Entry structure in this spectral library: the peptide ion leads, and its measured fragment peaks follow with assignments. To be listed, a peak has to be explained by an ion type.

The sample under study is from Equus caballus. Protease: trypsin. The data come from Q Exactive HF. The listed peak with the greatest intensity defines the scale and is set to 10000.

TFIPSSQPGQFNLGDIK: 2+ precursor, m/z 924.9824
(130.087 787) (y1-NH3)
(147.113 1597) (y1)
(157.098 1066) (internal PS-CO)
(167.082 464) (internal PS-H2O)
(183.150 1027) (internal IP-CO)
(185.093 2146) (internal PS)
(198.088 282) (internal SQ-H2O)
(211.145 832) (internal IP)
(216.098 339) (internal SQ)
(221.129 10000) (a2)
(249.124 7852) (b2)
(254.115 1385) (internal PSS-H2O)
(260.198 1449) (y2)
(272.125 1011) (internal PSS)
(283.141 1276) (internal QPG)
(286.140 290) (internal LGD)
(400.183 2301) (internal PSSQ)
(430.210 472) (internal PGQF)
(432.246 1100) (y4)
(544.253 473) (internal PGQFN)
(545.330 902) (y5)
(657.338 453) (internal PGQFNL)
(659.372 1164) (y6)
(806.442 1429) (y7)
(991.518 854) (y9)
(1088.577 8818) (y10)
(1199.605 919) (y11-NH3)
(1390.690 283) (y13)
(1469.728 294) (y14-H2O)
(1487.758 1757) (y14)
Confidence in the match: 0.99

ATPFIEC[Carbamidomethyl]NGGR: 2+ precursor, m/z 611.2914
(145.098 787) (a2)
(155.082 1101) (b2-H2O)
(175.119 970) (y1)
(242.150 735) (a3)
(358.214 689) (internal PFI)
(403.205 635) (y4)
(563.237 4175) (y5)
(674.270 981) (y6-H2O)
(692.280 6011) (y6)
(805.366 10000) (y7)
(952.430 6406) (y8)
(1049.481 3718) (y9)
Confidence in the match: 0.99

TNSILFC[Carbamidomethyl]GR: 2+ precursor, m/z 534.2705
(133.043 1910) (immonium C(cam))
(158.093 1454) (y1-NH3)
(173.129 1804) (internal SI-CO)
(175.120 4751) (y1)
(183.113 1174) (internal SI-H2O)
(199.072 1247) (b2-NH3)
(201.124 1206) (internal SI)
(216.099 4939) (b2)
(232.141 1116) (y2)
(233.166 602) (internal LF-CO)
(261.160 612) (internal LF)
(285.120 3315) (b3-H2O)
(303.131 1658) (b3)
(308.107 799) (internal FC[Carbamidomethyl])
(375.145 2050) (y3-NH3)
(392.172 1539) (y3)
(398.206 615) (b4-H2O)
(539.241 6016) (y4)
(652.325 10000) (y5)
(765.410 2317) (y6)
(852.441 5249) (y7)
Confidence in the match: 0.99

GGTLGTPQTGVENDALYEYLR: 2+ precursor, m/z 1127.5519
(136.076 1927) (immonium Y)
(175.119 10000) (y1)
(198.087 1509) (b3-H2O)
(226.118 4277) (internal PQ)
(451.267 1503) (y3)
(469.241 2317) (b6-H2O)
(580.306 1212) (y4)
(743.369 1697) (y5)
(927.491 5322) (y7)
(1042.512 1705) (y8)
(1156.557 2167) (y9)
(1285.599 5415) (y10)
(1441.687 3848) (y12)
(1542.742 2072) (y13)
(1543.735 2214) (y13 13C)
(1767.863 8442) (y15)
Confidence in the match: 0.99